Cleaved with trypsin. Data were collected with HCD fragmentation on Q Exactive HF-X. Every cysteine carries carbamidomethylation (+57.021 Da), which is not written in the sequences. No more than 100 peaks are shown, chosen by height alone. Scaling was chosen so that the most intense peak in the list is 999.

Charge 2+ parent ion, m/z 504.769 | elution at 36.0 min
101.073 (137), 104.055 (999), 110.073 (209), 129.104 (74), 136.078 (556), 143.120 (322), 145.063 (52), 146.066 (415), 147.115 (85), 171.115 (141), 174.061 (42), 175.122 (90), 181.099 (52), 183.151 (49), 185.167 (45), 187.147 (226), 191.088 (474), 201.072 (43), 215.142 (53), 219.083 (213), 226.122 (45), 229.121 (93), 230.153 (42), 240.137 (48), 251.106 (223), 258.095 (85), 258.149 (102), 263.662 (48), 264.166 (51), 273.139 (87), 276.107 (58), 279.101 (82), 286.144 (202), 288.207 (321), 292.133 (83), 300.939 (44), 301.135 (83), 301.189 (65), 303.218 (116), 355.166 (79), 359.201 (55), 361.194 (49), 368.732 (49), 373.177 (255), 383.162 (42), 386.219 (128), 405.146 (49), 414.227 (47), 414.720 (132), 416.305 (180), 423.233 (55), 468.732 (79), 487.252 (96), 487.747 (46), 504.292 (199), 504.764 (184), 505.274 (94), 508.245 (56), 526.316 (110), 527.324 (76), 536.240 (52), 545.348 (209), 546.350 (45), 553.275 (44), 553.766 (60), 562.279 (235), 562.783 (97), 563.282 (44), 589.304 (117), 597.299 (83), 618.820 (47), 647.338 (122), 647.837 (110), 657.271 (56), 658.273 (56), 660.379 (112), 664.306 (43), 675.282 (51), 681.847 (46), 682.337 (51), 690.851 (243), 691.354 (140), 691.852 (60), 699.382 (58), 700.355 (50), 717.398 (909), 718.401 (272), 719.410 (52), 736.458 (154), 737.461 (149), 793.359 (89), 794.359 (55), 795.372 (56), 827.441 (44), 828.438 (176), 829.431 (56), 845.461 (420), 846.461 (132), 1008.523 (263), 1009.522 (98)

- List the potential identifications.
  YQGDEIRK, near certain

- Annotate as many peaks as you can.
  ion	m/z
Q immonium	101.073
y1-18	129.104
Y immonium	136.078
y1	147.115
b2	292.133
y2	303.218
y6^2	359.201
y7-18^2	414.227
y7-17^2	414.720
y3	416.305
y7^2	423.233
parent^2	504.764
y4	545.348
y4+i	546.350
y5	660.379
y6-18	699.382
y6	717.398
y6+i	718.401
y6+2i	719.410
y7-18	827.441
y7-17	828.438
y7	845.461
y7+i	846.461
parent	1008.523
parent+i	1009.522

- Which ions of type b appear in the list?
  b2.